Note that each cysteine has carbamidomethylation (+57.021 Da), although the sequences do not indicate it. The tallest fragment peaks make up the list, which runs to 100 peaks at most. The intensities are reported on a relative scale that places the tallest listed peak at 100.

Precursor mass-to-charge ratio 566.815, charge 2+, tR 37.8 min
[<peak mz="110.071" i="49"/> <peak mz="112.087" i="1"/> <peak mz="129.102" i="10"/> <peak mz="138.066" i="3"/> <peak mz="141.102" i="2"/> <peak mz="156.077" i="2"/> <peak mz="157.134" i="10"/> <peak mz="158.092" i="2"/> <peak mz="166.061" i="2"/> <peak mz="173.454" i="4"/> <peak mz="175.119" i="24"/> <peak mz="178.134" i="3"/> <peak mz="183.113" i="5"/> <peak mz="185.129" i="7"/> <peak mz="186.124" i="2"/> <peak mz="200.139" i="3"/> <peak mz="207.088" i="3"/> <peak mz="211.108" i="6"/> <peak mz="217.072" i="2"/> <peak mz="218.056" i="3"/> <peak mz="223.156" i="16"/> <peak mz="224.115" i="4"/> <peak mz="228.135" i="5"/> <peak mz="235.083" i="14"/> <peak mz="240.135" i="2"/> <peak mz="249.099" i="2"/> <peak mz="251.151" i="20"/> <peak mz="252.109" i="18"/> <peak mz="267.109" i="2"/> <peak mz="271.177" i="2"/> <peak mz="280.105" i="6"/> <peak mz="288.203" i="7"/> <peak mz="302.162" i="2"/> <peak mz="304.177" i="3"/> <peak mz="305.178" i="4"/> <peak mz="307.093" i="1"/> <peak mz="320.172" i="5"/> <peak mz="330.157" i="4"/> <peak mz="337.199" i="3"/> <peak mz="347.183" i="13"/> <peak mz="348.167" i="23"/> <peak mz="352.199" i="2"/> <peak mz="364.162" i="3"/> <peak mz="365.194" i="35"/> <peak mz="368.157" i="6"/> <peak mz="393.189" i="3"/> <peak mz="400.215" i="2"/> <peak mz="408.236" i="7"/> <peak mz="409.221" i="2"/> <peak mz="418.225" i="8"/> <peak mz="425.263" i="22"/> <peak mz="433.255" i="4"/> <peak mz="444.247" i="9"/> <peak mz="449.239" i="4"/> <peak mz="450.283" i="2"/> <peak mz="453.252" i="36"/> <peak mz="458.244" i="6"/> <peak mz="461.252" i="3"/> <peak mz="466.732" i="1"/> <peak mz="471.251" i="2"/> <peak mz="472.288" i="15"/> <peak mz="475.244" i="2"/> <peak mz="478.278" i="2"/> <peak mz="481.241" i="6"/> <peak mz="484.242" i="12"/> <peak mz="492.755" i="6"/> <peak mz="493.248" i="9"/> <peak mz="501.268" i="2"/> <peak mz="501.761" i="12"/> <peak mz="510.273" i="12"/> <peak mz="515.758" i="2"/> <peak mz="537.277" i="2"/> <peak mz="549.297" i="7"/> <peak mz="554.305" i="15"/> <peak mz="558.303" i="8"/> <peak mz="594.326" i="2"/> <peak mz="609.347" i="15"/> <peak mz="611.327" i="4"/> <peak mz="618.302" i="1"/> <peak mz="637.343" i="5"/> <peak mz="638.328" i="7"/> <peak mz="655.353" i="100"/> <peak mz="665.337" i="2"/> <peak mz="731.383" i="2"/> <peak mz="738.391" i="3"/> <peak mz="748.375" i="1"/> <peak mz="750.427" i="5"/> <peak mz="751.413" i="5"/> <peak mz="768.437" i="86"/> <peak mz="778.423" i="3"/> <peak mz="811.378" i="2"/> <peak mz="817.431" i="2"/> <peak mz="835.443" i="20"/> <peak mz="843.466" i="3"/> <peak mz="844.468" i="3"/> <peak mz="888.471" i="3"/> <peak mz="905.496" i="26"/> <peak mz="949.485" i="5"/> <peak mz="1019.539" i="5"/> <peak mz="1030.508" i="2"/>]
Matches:
  INHLTEHLR - 99%
Formula: C49H81N17O14
Cleavages seen: 8 of 8
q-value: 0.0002
Source protein: Small ribosomal subunit protein uS15 (rpsO, Q8RHN4)
Position in protein: 32-40
Species: Fusobacterium nucleatum
Measured neutral mass: 1131.615 Da
Identified fragments: 655.353 = y5, 768.437 = y6, 110.071 = imm. H, 453.252 = y7(2+), 365.194 = b3, 905.496 = y7, 175.119 = y1, 348.167 = b3-NH3, 425.263 = y3, 251.151 = HL internal, 252.109 = NH internal, 223.156 = HL-CO internal, 554.305 = y4, 347.183 = b3-H2O, 501.761 = y8-NH3(2+), 510.273 = y8(2+), 444.247 = y7-H2O(2+), 558.303 = precursor-NH3(2+), 638.328 = y5-NH3, 288.203 = y2, 408.236 = y3-NH3, 481.241 = HLTE internal, 368.157 = TEH internal, 211.108 = b2-NH3, 751.413 = y6-NH3, 750.427 = y6-H2O, 228.135 = b2, 1019.539 = y8, 637.343 = y5-H2O, 224.115 = NH-CO internal, 888.471 = y7-NH3, 461.252 = b4-NH3, 200.139 = a2, 337.199 = a3, 267.109 = EH internal, 478.278 = b4, 450.283 = a4, 158.092 = y1-NH3, 471.251 = b8-NH3(2+), 249.099 = EH-H2O internal, 537.277 = y4-NH3, 271.177 = y2-NH3, 501.268 = y8-H2O(2+), 352.199 = HLT internal, 112.087 = imm. R-NH3

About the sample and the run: Sampled organism(s): Fusobacterium nucleatum subsp. nucleatum ATCC 23726. Gel band excision with in-gel trypsin digestion, or reduction/alkylation, acetone precipitation, Lys-C/trypsin digestion of total protein; nanoLC-MS/MS on Orbitrap Fusion ETD with EASY-nLC 1000; MaxQuant label-free quantification. Recorded for this sample: strain: ATCC 23726; material: cells; genome: NZ_CP028109.1. The peptides come from proteins digested with trypsin. These are HCD spectra acquired on Orbitrap Fusion.